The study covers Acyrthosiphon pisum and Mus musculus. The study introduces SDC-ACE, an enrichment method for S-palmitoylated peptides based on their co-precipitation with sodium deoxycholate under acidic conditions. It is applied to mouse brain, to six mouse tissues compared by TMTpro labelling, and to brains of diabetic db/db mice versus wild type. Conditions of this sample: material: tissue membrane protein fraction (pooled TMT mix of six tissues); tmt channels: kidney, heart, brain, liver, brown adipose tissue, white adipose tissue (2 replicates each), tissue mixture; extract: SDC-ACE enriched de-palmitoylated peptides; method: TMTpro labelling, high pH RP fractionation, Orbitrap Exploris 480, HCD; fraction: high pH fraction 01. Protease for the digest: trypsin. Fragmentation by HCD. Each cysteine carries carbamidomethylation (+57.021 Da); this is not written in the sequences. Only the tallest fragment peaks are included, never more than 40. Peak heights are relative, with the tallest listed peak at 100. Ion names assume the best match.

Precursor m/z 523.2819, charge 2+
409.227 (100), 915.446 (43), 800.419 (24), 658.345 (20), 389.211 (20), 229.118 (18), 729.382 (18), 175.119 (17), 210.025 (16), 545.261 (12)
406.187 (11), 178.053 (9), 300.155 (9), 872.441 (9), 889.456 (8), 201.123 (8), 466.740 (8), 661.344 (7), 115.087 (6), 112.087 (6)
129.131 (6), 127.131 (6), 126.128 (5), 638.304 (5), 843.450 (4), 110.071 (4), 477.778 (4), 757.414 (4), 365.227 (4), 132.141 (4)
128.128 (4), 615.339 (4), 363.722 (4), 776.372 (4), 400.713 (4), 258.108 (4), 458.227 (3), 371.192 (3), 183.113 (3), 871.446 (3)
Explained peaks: y1 +R at 175.119 | y3 +AC at 406.187 | y7^2 at 409.227 | y8^2 +D at 466.740 | b2 +ID at 229.118 | b3 +A at 300.155 | b4 +A at 371.192 | b8 at 871.446 | y4-NH3 at 545.261 | y5-NH3 at 658.345 | y6-NH3 at 729.382 | y7-NH3 at 800.419 | y7-NH3^2 at 400.713 | y8-NH3 at 915.446 | y8-NH3^2 at 458.227 | a2 at 201.123 | a8 at 843.450 | internal DAA at 258.108 | imm(R-NH3) at 112.087
Rank 1: IDAALRACR (99%)
PTMs: only the fixed ones
Formula: C42H76N16O13S
Calculated mass: 1044.5498 Da
Precursor error: -0.6 ppm
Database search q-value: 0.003
Source protein: Cytochrome c oxidase subunit 5A, mitochondrial (Cox5a, P12787)
Residues: 85-93
Taxon: Mus musculus
Measured neutral mass: 1044.549 Da
Cleavage: one end was not made by the enzyme